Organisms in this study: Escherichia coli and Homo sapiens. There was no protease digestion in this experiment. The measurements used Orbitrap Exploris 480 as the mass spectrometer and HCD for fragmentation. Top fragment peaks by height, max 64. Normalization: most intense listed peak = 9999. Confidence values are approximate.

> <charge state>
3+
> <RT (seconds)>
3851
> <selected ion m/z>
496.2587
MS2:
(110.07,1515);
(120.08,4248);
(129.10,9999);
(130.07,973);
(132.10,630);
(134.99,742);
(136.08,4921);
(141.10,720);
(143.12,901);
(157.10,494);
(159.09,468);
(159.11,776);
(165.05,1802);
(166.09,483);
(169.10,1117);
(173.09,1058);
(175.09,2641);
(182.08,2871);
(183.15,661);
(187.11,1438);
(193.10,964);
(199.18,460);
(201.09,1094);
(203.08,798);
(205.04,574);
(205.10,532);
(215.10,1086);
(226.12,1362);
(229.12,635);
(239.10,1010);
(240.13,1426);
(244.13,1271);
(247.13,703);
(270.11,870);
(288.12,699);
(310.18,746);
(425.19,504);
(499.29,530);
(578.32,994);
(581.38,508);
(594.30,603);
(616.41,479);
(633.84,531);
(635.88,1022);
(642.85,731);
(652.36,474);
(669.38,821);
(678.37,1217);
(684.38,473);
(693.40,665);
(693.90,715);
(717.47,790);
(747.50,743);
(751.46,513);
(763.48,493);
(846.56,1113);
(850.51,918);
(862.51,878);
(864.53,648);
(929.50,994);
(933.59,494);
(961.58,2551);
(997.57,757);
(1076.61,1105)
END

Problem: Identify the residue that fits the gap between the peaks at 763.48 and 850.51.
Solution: Delta = 87.03; match: serine (S) (residue mass 87.03).

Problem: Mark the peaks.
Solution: 247.13 (y2) | 616.41 (y5) | 763.48 (y6) | 850.51 (y7) | 997.57 (y8) | 499.29 (y8++) | 578.32 (y10++) | 642.85 (y11++) | 678.37 (y12++) | 203.08 (b2) | 229.12 (y2-H2O) | 633.84 (y11-H2O++) | 175.09 (a2) | 270.11 (AES-H2O internal) | 288.12 (AES internal) | 120.08 (imm. F)

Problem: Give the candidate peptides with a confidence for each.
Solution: MAESAFSFKKLLD [0.99]

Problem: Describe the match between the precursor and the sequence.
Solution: Calc. m/z 496.2585, error +0.3 ppm.

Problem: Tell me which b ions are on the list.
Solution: b2.

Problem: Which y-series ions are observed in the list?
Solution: y2, y5, y6, y7, y8, y10, y11 and y12.